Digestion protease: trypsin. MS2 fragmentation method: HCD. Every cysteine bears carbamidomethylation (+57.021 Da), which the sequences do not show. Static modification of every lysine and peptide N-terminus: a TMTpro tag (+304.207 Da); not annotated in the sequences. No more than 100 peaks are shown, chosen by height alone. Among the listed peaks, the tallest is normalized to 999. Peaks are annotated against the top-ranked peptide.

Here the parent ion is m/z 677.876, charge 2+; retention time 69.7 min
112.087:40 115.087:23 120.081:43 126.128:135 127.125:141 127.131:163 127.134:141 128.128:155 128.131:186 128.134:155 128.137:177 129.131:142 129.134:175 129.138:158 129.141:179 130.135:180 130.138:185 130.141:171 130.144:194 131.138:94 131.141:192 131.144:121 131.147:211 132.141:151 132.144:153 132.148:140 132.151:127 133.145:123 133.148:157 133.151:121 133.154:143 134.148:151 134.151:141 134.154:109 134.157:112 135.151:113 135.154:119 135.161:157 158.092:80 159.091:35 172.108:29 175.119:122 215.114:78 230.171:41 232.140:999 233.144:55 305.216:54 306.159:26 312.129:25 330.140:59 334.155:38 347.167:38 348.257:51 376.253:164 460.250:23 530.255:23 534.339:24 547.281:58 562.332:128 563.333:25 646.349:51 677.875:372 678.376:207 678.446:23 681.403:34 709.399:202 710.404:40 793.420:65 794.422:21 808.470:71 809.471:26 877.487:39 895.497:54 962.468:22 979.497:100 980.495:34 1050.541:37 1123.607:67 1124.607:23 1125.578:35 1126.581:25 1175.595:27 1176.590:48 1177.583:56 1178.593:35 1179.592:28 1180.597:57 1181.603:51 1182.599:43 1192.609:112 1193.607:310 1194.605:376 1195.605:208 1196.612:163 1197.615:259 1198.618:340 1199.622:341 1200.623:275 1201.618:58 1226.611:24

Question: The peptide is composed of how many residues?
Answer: 9 amino acid residues.

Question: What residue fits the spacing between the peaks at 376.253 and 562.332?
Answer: A residue mass of 186.079, that of tryptophan (W), matches the observed gap of 186.079.

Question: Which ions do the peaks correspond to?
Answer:
ion	m/z
y1	175.119
y2	232.140
y3	347.167
y4	460.250
y5	547.281
y6	646.349
y7	793.420
y8	979.497
b1	376.253
b2	562.332
b3	709.399
b4	808.470
b5	895.497
b7	1123.607
y1-17	158.092
y2-17	215.114
y3-17	330.140
y5-17	530.255
y8-17	962.468
b5-18	877.487
a1	348.257
a2	534.339
a3	681.403
p^2	677.875
internal-WF-28	306.159
internal-WF	334.155
immonium R-17	112.087
immonium F	120.081
immonium W	159.091
cleaved tag	305.216
reporter	126.128
reporter	127.125
reporter	127.131
reporter	127.134
reporter	128.128
reporter	128.131
reporter	128.134
reporter	128.137
reporter	129.131
reporter	129.134
reporter	129.138
reporter	129.141
reporter	130.135
reporter	130.138
reporter	130.141
reporter	130.144
reporter	131.138
reporter	131.141
reporter	131.144
reporter	131.147
reporter	132.141
reporter	132.144
reporter	132.148
reporter	132.151
reporter	133.145
reporter	133.148
reporter	133.151
reporter	133.154
reporter	134.148
reporter	134.151
reporter	134.154
reporter	134.157
reporter	135.151
reporter	135.154
reporter	135.161
y2+i	233.144
b2+i	563.333
p^2+i	678.376
b3+i	710.404
y7+i	794.422
b4+i	809.471
y8+i	980.495
b7+i	1124.607

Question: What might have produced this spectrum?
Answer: {"AWFVSLDGR": "high"}

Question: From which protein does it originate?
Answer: Protein FAM171A1 (FAM171A1, Q5VUB5), residues 707 to 715; it is shared, with other genes numbering 1.

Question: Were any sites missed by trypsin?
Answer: No site was missed.

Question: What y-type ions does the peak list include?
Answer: y1, y2, y3, y4, y5, y6, y7 and y8.